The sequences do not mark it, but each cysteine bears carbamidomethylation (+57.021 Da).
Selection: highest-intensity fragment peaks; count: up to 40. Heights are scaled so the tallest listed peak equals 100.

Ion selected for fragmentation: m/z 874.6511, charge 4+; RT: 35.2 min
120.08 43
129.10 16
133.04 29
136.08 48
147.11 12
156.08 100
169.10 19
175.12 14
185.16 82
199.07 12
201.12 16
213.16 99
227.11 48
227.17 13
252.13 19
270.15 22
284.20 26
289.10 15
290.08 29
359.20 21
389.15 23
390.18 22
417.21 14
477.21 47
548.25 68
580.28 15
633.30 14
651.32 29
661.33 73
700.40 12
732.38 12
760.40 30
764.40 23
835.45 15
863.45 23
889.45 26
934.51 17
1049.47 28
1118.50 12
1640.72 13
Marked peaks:
m/z 120.08: imm F
m/z 133.04: imm C(cam)
m/z 136.08: imm Y
m/z 156.08: y(1)
m/z 169.10: internal-AP
m/z 185.16: a(2)
m/z 213.16: b(2)
m/z 227.11: y(2)
m/z 252.13: internal-PAT-18
m/z 270.15: internal-PAT
m/z 284.20: b(3)
m/z 289.10: internal-CQ
m/z 290.08: internal-CE
m/z 389.15: internal-VCE
m/z 390.18: y(3)
m/z 417.21: internal-PATF
m/z 477.21: y(4)
m/z 548.25: y(5)
m/z 580.28: internal-PATFY
m/z 661.33: y(6)
m/z 700.40: b(7)
m/z 760.40: y(7)
m/z 889.45: y(8)
m/z 934.51: b(9)
m/z 1049.47: y(9)
Match: VLAPATFYAICQQDSCHQEQVCEVIASYAH, 90%
Modified residues: only the fixed ones | Calculated mass: 3494.5693 Da | Mass error: +1.7 ppm | Bonds covered: 13 of 29 | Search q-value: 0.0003 | Protein match: von Willebrand factor (VWF, P04275) | Termini: one end was not made by the enzyme | Residues the ladder does not order: V1-L2, P4-F7, Y8-A9, I10-V21

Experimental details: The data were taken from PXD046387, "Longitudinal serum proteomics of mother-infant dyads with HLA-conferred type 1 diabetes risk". Species: Homo sapiens. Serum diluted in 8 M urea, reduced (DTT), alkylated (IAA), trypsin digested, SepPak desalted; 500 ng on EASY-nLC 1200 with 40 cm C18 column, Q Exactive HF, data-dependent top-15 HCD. Sample details: material: serum; clinical group: HLA-conferred type 1 diabetes risk; time: time of delivery. The digestion used trypsin. Recorded with HCD fragmentation (instrument: Q Exactive HF).